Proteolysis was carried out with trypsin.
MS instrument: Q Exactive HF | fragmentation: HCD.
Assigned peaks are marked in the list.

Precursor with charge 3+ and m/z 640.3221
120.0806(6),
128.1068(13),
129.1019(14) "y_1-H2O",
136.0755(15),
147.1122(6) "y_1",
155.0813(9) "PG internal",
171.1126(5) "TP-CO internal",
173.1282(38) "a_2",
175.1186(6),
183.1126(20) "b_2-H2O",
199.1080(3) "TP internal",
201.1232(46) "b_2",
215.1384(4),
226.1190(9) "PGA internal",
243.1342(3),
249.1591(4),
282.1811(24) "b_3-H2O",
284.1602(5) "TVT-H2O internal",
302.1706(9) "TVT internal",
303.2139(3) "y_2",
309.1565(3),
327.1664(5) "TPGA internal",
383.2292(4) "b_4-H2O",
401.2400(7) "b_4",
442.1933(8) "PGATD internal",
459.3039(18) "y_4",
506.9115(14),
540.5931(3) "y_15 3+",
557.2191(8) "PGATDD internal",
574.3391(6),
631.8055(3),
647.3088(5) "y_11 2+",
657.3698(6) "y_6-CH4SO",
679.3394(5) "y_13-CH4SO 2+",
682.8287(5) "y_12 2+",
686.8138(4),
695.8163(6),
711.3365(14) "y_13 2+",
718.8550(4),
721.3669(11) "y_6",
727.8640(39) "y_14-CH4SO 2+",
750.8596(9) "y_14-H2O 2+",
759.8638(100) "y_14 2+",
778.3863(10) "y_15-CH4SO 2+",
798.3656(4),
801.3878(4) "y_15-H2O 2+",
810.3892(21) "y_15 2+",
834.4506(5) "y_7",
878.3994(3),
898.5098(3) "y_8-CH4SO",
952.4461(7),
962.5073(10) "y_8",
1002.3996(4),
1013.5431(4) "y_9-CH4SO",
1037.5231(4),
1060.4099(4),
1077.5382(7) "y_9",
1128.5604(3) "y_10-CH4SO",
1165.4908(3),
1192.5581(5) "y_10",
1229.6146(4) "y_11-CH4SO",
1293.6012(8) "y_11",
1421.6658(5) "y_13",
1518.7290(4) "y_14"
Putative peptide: VTVTPGATDDQIM[Oxidation]DGVRK (99%)
Formula: C79H135N23O30S | Mass error: -1.1 ppm | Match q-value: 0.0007 | Residues whose order the peaks leave open: V1-T2, M13-D14, G15-V16